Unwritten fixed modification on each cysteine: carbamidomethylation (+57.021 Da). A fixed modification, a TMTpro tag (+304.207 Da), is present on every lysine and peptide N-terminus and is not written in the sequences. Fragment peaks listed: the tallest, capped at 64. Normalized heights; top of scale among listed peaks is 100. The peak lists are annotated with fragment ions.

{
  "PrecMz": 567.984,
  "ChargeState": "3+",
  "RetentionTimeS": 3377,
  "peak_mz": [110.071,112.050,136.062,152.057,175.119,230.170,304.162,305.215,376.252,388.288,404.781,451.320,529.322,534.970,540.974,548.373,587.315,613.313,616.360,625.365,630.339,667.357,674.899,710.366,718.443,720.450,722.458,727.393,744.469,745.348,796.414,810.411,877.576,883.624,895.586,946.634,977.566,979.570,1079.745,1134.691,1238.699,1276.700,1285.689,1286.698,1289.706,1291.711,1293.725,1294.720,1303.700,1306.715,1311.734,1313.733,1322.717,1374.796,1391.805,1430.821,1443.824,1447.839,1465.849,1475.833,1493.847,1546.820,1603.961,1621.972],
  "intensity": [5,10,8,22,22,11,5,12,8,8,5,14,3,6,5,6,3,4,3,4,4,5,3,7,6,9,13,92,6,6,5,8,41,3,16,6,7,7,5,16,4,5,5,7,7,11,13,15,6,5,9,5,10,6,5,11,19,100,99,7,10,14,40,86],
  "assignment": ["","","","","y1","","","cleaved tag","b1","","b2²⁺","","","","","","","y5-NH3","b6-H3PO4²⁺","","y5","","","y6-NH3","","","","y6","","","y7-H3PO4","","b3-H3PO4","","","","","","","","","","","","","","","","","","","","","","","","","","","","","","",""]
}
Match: AKS[Phospho]PPCVVR (high, 99%)
Calculated monoisotopic mass: 1700.9294 Da
Matched intensity: 22%
Residues the ladder does not order: P5-V8

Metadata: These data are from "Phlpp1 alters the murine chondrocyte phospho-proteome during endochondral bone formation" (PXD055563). This one is from Mus musculus. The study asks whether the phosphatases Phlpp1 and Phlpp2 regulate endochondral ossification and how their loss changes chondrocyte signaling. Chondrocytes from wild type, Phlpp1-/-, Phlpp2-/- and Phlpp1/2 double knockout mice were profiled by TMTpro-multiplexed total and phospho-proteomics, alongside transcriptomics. Sample conditions: material: chondrocytes; extract: phosphopeptide enriched (Fe-NTA); fraction: 06. The proteins had been digested by trypsin. Acquisition was done on Orbitrap Fusion Lumos.